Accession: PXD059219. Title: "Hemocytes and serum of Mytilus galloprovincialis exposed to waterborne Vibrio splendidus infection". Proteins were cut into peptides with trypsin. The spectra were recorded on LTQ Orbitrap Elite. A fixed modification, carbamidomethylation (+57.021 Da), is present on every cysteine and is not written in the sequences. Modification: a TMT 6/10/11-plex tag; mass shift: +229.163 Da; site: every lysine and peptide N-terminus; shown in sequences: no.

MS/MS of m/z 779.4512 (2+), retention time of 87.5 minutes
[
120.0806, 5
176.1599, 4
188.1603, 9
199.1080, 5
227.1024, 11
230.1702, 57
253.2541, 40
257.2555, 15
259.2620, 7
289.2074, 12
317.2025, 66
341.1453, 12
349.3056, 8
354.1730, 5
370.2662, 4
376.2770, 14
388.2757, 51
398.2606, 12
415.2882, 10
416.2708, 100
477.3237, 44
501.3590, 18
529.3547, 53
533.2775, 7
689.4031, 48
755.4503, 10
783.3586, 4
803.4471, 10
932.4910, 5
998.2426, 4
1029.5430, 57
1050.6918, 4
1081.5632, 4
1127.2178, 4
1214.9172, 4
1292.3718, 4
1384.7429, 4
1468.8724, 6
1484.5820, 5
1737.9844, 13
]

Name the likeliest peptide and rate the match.
SVIPENPDTK - 99%

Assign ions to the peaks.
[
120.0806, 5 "?"
176.1599, 4 "?"
188.1603, 9 "?"
199.1080, 5 "internal PE-CO"
227.1024, 11 "internal PE"
230.1702, 57 "cleaved tag"
253.2541, 40 "?"
257.2555, 15 "?"
259.2620, 7 "?"
289.2074, 12 "a1"
317.2025, 66 "b1"
341.1453, 12 "internal PEN"
349.3056, 8 "?"
354.1730, 5 "?"
370.2662, 4 "?"
376.2770, 14 "y1"
388.2757, 51 "a2"
398.2606, 12 "b2-H2O"
415.2882, 10 "?"
416.2708, 100 "b2"
477.3237, 44 "y2"
501.3590, 18 "a3"
529.3547, 53 "b3"
533.2775, 7 "?"
689.4031, 48 "y4"
755.4503, 10 "b5"
783.3586, 4 "?"
803.4471, 10 "y5"
932.4910, 5 "y6"
998.2426, 4 "?"
1029.5430, 57 "y7"
1050.6918, 4 "?"
1081.5632, 4 "?"
1127.2178, 4 "?"
1214.9172, 4 "?"
1292.3718, 4 "?"
1384.7429, 4 "?"
1468.8724, 6 "?"
1484.5820, 5 "?"
1737.9844, 13 "?"
]

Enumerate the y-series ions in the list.
y1, y2, y4, y5, y6 and y7.

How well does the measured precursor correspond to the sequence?
m/z (calc) = 779.4481; error = +4.0 ppm.

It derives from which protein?
Fibrinogen C-terminal domain-containing protein (MGAL_10B038501, A0A8B6G6L1), residues 14 to 23.

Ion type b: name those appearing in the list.
b1, b2, b3 and b5.